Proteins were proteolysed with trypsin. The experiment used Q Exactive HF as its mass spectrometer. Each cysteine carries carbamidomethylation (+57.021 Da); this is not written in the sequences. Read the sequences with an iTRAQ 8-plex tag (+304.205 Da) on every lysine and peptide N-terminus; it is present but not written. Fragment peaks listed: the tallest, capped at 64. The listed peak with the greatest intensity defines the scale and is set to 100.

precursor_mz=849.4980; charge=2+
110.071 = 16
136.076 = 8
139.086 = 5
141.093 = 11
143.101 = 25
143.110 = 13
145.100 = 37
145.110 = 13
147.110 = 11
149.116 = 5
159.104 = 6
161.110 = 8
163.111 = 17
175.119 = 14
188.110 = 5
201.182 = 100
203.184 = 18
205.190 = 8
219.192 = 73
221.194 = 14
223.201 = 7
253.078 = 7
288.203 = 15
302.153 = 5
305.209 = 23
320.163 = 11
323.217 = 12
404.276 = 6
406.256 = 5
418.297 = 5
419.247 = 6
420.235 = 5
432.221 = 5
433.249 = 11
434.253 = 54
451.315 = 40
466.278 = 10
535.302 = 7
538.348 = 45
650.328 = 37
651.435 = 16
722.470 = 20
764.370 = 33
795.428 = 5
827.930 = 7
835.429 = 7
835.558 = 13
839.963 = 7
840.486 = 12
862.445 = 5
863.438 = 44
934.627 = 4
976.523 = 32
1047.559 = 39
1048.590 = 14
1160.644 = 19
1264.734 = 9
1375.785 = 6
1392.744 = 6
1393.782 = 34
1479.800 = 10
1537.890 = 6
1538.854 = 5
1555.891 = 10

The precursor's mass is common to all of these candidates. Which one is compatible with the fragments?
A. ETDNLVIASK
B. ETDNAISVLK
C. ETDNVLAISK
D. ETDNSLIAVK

Candidate C: ETDNVLAISK. For the b and y ions, the match counts are 11 for A, 7 for B, 15 for C and 7 for D.

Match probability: 0.99
Ion assignments: whole tag 305.209, a1 406.256, b1 434.253, y1 451.315, b2 535.302, y2 538.348, b3 650.328, y3 651.435, y4 722.470, b4 764.370, y5 835.558, prec-H2O^2 840.486, b5 863.438, y6 934.627, b6 976.523, b7 1047.559, b8 1160.644, y9 1264.734